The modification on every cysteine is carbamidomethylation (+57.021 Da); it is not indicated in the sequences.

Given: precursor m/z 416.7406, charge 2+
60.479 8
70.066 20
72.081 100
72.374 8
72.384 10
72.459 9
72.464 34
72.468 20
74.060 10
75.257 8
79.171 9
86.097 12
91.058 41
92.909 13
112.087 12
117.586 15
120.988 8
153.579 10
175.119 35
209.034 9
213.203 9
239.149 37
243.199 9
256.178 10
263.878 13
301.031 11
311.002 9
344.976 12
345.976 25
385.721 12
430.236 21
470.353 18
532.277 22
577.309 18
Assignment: VRFPGTR
Certainty: fairly high, 95%
Chemical formula: C37H61N13O9
Calculated monoisotopic mass: 831.4715 Da
Mass error: -5.8 ppm
Intensity explained: 43%
Bonds covered: 3 of 6
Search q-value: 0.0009
Source protein: Putative Glyoxalase (NITMOv2_4632, A0A0K2GJ78)
Organism: Nitrospira moscoviensis
Observed mass: 831.467 Da
Residues whose order the peaks leave open: V1-R2, P4-T6
Peak labels:
70.066 → imm P
72.081 → imm V
74.060 → imm T
112.087 → imm R-17
175.119 → y1
239.149 → b2-17
256.178 → b2
430.236 → y4
577.309 → y5

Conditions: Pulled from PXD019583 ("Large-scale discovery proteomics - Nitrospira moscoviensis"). Derived from Nitrospira moscoviensis. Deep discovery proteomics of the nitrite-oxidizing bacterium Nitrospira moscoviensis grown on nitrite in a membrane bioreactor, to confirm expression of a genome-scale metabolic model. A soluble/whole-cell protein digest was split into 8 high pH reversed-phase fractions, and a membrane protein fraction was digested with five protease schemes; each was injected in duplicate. Sample details: run type: fraction series; strain: M-1; genome: NZ_CP011801.1; material: cells; medium: NOB mineral salts medium with nitrite; setting: membrane bioreactor, steady state; extract: soluble protein fraction, high pH reversed-phase fractionated; fraction: high pH fraction 7. The proteins were cleaved with trypsin. The experiment used Q Exactive as its mass spectrometer.